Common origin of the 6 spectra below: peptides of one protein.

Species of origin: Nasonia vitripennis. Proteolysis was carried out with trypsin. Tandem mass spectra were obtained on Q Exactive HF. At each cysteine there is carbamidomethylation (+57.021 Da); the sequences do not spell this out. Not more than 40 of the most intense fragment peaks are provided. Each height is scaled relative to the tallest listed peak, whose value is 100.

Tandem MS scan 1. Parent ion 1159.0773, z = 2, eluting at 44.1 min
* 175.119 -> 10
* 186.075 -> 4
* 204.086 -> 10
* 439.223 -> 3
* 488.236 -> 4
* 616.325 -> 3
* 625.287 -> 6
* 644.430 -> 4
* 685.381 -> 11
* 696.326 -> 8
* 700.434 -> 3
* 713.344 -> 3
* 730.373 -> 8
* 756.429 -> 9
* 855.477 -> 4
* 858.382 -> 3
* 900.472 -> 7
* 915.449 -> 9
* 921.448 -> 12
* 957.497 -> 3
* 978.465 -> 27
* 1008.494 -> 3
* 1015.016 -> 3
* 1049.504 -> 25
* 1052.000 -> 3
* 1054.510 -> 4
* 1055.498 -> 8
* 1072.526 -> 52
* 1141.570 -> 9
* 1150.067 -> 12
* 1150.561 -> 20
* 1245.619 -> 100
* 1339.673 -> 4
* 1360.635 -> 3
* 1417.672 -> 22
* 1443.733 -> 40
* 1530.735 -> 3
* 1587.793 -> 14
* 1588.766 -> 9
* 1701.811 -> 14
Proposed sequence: LTSADKNGLGDPVAGPGAAGEYTR
Estimated confidence: 99%
Peak labels:
y1	175.119
y3	439.223
b5	488.236
b6	616.325
y5	625.287
y6	696.326
b7-NH3	713.344
b7	730.373
b9	900.472
y19++	915.449
y9	921.448
b10	957.497
y10	978.465
y21++	1008.494
y11	1049.504
y22++	1052.000
b11-H2O	1054.510
b11-NH3	1055.498
b11	1072.526
precursor-H2O++	1150.067
precursor-NH3++	1150.561
y13	1245.619
b14	1339.673
y14	1360.635
y15	1417.672
y16	1530.735
y17	1587.793
y18	1701.811

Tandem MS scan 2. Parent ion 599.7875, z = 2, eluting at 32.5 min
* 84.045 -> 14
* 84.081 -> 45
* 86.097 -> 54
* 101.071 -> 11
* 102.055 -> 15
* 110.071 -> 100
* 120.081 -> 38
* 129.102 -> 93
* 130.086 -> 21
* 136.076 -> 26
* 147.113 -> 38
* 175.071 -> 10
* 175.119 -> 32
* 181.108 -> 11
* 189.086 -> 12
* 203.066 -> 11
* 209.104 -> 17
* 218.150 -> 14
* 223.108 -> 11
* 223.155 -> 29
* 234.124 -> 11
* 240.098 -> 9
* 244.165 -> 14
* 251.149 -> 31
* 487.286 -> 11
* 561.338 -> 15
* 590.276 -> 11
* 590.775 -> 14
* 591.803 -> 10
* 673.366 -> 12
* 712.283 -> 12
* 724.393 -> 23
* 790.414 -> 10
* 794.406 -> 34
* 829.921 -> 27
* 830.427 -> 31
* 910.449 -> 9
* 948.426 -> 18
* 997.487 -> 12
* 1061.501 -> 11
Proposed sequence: HLCDWPTAAK
Estimated confidence: 99%
Peak labels:
imm K-NH3	84.081
imm L/I	86.097
imm H	110.071
y1-H2O	129.102
y1-NH3	130.086
y1	147.113
y2	218.150
a2	223.155
b2	251.149
y5	487.286
precursor-H2O++	590.775
y6	673.366
b5	712.283
y8	948.426
y9	1061.501

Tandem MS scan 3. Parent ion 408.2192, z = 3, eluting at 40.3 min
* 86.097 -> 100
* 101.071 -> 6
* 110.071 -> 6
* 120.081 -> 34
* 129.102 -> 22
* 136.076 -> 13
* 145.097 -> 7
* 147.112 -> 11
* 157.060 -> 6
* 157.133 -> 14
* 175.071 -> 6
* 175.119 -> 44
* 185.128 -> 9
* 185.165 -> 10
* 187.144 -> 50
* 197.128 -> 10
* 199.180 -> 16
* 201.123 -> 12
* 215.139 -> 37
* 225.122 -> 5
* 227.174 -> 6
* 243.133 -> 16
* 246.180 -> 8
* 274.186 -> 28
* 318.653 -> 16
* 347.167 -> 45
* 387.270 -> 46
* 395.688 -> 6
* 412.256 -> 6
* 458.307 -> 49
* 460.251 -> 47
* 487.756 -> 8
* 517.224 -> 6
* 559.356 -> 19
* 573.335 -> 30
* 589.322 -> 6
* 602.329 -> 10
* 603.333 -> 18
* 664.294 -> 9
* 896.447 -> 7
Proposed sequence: SDKEGFTALVR
Estimated confidence: 99%
Peak labels:
imm L/I	86.097
imm F	120.081
int. AL-CO	157.133
a2	175.071
y1	175.119
int. AL	185.128
y2	274.186
y3	387.270
y4	458.307
b5	517.224
y5	559.356
b6	664.294

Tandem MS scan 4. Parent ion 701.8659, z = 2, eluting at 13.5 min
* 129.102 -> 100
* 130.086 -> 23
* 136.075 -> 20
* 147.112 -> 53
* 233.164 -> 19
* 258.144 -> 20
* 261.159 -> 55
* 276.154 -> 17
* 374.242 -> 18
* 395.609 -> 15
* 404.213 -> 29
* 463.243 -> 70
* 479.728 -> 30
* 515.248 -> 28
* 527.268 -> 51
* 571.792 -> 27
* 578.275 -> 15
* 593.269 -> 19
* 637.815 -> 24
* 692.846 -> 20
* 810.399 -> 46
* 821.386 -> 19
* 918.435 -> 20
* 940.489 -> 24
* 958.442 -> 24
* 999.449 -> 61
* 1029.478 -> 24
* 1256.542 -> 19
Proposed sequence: LFIAHKDDCRK
Estimated confidence: 99%
Peak labels:
y1-H2O	129.102
y1-NH3	130.086
y1	147.112
a2	233.164
b2	261.159
b3	374.242
y3	463.243
y7++	479.728
y8++	515.248
y9++	571.792
y4	578.275
y6	821.386
b8	940.489
y7	958.442
y8	1029.478
Looks chimeric with: YADSRPPPDGAEK, 2+, precursor 701.84. Ions: y2 276.154, y4 404.213, b5 593.269, y8 810.399, b9 999.449

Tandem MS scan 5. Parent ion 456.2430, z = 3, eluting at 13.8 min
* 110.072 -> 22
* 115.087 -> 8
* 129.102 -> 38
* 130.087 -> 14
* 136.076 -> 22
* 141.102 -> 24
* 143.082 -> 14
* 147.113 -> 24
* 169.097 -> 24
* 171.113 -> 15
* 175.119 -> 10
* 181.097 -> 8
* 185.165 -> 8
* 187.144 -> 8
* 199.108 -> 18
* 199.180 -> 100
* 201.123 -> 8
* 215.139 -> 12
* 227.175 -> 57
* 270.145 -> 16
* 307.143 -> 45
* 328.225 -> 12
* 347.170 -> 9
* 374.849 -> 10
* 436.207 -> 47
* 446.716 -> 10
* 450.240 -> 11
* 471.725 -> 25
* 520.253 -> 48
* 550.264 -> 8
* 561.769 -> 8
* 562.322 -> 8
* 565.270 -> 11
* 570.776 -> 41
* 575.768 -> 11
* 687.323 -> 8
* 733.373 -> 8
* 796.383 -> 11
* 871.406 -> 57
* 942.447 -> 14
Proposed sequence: LLTPAPSHKDCK
Estimated confidence: 99%
Peak labels:
imm H	110.072
y1-H2O	129.102
y1-NH3	130.087
int. PA-CO	141.102
y1	147.113
int. PA	169.097
int. TP-CO	171.113
int. TP-H2O	181.097
int. LT-CO	187.144
int. TP	199.108
a2	199.180
int. LT	215.139
b2	227.175
int. TPA	270.145
y2	307.143
b3	328.225
y9+++	347.170
y7++	436.207
precursor-H2O+++	450.240
y8++	471.725
y9++	520.253
y4	550.264
y10-H2O++	561.769
int. PSHKD	565.270
y10++	570.776
y5	687.323
y7	871.406
y8	942.447

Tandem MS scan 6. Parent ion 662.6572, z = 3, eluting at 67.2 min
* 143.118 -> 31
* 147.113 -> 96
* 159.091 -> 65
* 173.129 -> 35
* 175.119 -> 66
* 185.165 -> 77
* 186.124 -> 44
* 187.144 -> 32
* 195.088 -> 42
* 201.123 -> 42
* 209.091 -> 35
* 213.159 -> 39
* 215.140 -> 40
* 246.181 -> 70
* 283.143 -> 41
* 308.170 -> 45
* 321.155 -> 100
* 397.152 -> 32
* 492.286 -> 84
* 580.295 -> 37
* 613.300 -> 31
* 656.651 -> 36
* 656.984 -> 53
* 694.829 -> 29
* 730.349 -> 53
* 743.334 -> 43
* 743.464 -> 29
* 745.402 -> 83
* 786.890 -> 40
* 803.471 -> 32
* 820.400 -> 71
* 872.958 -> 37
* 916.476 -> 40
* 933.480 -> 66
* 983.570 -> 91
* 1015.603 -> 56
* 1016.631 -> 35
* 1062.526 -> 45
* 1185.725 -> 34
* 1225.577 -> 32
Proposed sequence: QPGMLAYYEICDRIEK
Estimated confidence: 90%
Peak labels:
y1	147.113
b2-NH3	209.091
b3	283.143
b4-NH3	397.152
b6-H2O	580.295
y9++	613.300
precursor-H2O+++	656.651
precursor-NH3+++	656.984
y10++	694.829
y11++	730.349
y12++	786.890
y6	820.400
y7	933.480
y8	1062.526
y9	1225.577

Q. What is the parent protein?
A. Chitinase (A0A7M7QHC3).